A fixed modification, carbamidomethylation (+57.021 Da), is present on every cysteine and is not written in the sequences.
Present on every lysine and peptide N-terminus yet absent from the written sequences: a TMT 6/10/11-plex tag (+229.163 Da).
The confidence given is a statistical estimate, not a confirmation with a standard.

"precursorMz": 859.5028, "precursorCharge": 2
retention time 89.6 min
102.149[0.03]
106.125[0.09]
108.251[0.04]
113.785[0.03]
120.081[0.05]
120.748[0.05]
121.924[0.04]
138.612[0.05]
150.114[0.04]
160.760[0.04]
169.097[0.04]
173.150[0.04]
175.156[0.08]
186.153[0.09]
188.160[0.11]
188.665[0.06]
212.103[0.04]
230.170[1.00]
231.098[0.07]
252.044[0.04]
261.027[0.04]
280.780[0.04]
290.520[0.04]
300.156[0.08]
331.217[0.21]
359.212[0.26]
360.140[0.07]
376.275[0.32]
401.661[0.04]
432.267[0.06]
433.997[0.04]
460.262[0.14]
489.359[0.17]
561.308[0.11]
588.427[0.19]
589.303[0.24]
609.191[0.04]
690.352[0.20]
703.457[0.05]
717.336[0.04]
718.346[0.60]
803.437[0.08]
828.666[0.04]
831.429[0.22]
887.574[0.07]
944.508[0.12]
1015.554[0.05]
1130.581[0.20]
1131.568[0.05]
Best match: ETEEILADVLK
How sure: 99%
Mods: only the fixed ones; Theoretical neutral mass: 1716.9915 Da; Bond coverage: 10 of 10; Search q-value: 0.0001; Protein match: Eukaryotic translation initiation factor 6 (EIF6, P56537); Position in protein: 124-134; Organism: Homo sapiens
Annotated peaks: {"376.275": "y1", "489.359": "y2", "588.427": "y3", "703.457": "y4", "887.574": "y6", "359.212": "b1", "460.262": "b2", "589.303": "b3", "718.346": "b4", "831.429": "b5", "944.508": "b6", "1015.554": "b7", "1130.581": "b8", "331.217": "a1", "432.267": "a2", "561.308": "a3", "690.352": "a4", "803.437": "a5", "231.098": "internal TE", "300.156": "internal LAD", "360.140": "internal TEE", "230.170": "whole tag"}

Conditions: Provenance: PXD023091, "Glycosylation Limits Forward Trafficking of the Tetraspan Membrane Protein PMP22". Sample species: Homo sapiens. Proteins were cut into peptides with trypsin. Fragmentation: HCD.